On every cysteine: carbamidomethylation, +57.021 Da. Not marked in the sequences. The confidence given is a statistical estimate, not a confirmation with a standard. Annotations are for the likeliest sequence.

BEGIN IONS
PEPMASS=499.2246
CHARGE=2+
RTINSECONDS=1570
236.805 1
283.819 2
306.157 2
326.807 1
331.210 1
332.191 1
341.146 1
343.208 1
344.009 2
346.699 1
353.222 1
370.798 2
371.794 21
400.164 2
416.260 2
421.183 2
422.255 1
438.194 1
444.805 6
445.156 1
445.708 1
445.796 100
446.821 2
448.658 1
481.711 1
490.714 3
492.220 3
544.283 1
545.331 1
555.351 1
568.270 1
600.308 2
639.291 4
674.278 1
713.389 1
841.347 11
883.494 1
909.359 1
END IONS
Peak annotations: y2 +MR (306.157), y3 +D (421.183), y4 +A (492.220), y5 +F (639.291), y7 +SD (841.347), b4-H2O (341.146), b7-H2O (674.278), precursor-NH3^2 (490.714)
Sequence: GVSDFADMR
Est. probability: 90%
Also possible: -
Calculated mass: 996.4335 Da
Error: +1.2 ppm
Intensity explained: 14%
Bonds covered: 5 of 8
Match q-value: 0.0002
Protein's organism: Brucella abortus
Precursor neutral mass: 996.435 Da
Likely interfering peptide: IGILGPNGAGK (2+), giving y4 (332.191), y7 (600.308), y8 (713.389), y10 (883.494)

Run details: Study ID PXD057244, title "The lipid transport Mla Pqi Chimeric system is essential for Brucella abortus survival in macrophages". The sample under study is from Brucella abortus. Sample conditions: material: cell lysate; extract: Strep-tag affinity pull-down of MpcA (MagStrep XT beads). Proteins were proteolysed with trypsin. The spectra were recorded on timsTOF Pro.